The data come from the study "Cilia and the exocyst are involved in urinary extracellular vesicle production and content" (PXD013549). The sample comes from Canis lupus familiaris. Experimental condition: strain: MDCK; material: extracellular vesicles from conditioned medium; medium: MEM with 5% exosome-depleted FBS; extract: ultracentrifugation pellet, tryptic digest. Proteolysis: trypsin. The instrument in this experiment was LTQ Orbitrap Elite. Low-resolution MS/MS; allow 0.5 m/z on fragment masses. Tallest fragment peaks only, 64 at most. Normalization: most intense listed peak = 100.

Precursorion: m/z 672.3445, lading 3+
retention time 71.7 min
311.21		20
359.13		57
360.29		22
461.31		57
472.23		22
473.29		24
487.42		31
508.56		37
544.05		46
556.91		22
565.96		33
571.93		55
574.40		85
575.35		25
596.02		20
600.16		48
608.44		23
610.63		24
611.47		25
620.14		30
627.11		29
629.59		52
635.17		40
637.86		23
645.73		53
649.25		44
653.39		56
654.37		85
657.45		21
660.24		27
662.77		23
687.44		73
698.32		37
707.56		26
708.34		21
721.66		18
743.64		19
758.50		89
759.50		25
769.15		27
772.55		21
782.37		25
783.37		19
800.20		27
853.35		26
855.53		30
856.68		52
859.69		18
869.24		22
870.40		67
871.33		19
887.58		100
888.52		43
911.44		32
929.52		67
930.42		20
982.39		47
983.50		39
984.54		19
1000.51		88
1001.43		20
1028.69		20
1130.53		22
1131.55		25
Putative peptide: [Carbamidomethyl]-ERQEAEEAKEALLQASR
Estimated confidence: 50%
Close rivals: E[Carbamidomethyl]RQEAEEAKEALLQASR (10%); ERQE[Carbamidomethyl]AEEAKEALLQASR (10%)
Precursor neutral mass: 2014.012 Da
Peak annotations under the best match:
461.31: y4
508.56: y9^2
544.05: y10^2
574.40: y5
575.35: y5 iso1
608.44: y11^2
610.63: y16^3
629.59: b10^2
653.39: b5-H2O
654.37: b5-NH3
687.44: y6
721.66: b12^2
758.50: y7
759.50: y7 iso1
769.15: b13-H2O^2
782.37: b6-H2O
887.58: y8
888.52: y8 iso1
911.44: b7-H2O
929.52: b7
930.42: b7 iso1
1000.51: b8
1001.43: b8 iso1